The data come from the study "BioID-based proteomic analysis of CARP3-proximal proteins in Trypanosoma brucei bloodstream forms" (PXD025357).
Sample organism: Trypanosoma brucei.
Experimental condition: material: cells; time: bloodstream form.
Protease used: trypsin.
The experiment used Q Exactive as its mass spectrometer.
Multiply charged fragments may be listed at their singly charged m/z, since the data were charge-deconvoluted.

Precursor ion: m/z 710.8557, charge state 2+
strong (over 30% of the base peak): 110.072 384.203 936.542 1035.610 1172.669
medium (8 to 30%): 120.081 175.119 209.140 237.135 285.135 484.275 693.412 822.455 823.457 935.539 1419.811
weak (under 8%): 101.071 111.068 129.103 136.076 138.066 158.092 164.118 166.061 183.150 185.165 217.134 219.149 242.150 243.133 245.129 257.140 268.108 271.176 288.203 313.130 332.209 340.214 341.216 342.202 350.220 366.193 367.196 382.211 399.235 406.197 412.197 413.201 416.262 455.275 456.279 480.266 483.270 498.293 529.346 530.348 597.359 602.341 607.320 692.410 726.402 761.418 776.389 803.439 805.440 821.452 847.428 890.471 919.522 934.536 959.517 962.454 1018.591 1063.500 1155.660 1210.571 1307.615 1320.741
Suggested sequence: LPFTDAC(+71.04)WGLAR
Reliability: 0.40
Other contenders: something else [0.60]
Neutral mass: 1419.697 Da
Fragment ions:
120.081: imm F
158.092: y1-NH3
175.119: y1
183.150: a2
399.235: y4-NH3
416.262: y4
602.341: y5
776.389: y6
847.428: y7
962.454: y8
1063.500: y9
1210.571: y10
1307.615: y11